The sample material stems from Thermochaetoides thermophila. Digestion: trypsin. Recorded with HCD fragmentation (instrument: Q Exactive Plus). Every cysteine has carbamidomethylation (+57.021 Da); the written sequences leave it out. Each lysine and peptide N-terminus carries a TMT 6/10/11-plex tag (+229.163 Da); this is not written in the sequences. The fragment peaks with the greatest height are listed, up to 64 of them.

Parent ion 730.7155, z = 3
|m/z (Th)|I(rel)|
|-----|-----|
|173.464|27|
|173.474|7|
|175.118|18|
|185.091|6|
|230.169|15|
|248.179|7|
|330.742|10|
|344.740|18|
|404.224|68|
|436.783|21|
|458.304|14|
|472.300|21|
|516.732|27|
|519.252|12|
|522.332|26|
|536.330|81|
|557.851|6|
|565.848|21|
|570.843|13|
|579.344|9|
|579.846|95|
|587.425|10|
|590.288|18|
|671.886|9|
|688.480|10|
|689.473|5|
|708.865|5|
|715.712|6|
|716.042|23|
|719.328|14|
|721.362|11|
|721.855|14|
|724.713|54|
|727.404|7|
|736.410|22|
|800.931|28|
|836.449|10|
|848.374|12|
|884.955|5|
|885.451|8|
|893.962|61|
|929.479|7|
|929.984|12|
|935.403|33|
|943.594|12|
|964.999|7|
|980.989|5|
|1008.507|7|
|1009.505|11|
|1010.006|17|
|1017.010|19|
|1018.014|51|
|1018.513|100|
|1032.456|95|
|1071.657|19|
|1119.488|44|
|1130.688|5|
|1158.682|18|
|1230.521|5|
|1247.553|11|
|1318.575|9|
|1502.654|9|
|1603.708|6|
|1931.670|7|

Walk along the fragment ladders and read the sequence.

The precursor at m/z 730.7155, charge 3+, has a neutral mass of 2189.125 Da.

y series read C-terminus first; origin at water plus a proton (19.018):
y1 175.118: +156.100 = R
y? 404.224: +229.106 = maybe Q + T; order not shown
y? 519.252: +115.028 = D
y? 590.288: +71.036 = A
y? 719.328: +129.040 = E
y? 848.374: +129.046 = E
y? 935.403: +87.029 = S
y? 1032.456: +97.053 = P
y? 1119.488: +87.032 = S
y? 1247.553: +128.065 = Q
y? 1318.575: +71.022 = A
y? 1502.654: +184.079 = maybe P + S; order not shown
y? 1603.708: +101.054 = T
Step from the last y ion to MH+: 586.42 = K(+229.16) with the terminal +229.16

The b-ion series, read from the N-terminus, with a start of 1.007 (one proton):
b1 587.425: +586.418 = K(+229.16) with the terminal +229.16
b2 688.480: +101.055 = T
b? 943.594: +255.114 = a stretch that the mass alone does not identify
b? 1071.657: +128.063 = Q
b? 1158.682: +87.025 = S

So far the sequence reads KT<gap 184.079>AQSPSEEAD<gap 229.106>R, with masses in place of the unread parts.

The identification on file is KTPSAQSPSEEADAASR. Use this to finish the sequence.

PS weighs 184.085, for the gap of 184.079.
AAS weighs 229.106, for the gap of 229.106.
Calculated mass 2189.133 Da; observed 2189.125 Da.

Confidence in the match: 0.99
Assignments:
  175.118 y(1)
  185.091 int. PS
  230.169 cleaved tag
  344.740 b(2)²⁺
  404.224 y(4)
  436.783 b(4)²⁺
  472.300 b(5)²⁺
  516.732 y(10)²⁺
  519.252 y(5)
  536.330 b(6)²⁺
  570.843 b(7)-H2O²⁺
  579.846 b(7)²⁺
  587.425 b(1)
  590.288 y(6)
  671.886 b(9)²⁺
  688.480 b(2)
  719.328 y(7)
  724.713 parent-H2O³⁺
  727.404 b(10)-H2O²⁺
  736.410 b(10)²⁺
  800.931 b(11)²⁺
  836.449 b(12)²⁺
  848.374 y(8)
  884.955 b(13)-H2O²⁺
  885.451 b(13)-NH3²⁺
  893.962 b(13)²⁺
  929.479 b(14)²⁺
  929.984 b(14)²⁺ iso1
  935.403 y(9)
  943.594 b(5)
  964.999 b(15)²⁺
  1008.507 b(16)²⁺
  1032.456 y(10)
  1071.657 b(6)
  1119.488 y(11)
  1130.688 a(7)
  1158.682 b(7)
  1230.521 y(12)-NH3
  1247.553 y(12)
  1318.575 y(13)
  1502.654 y(15)
  1603.708 y(16)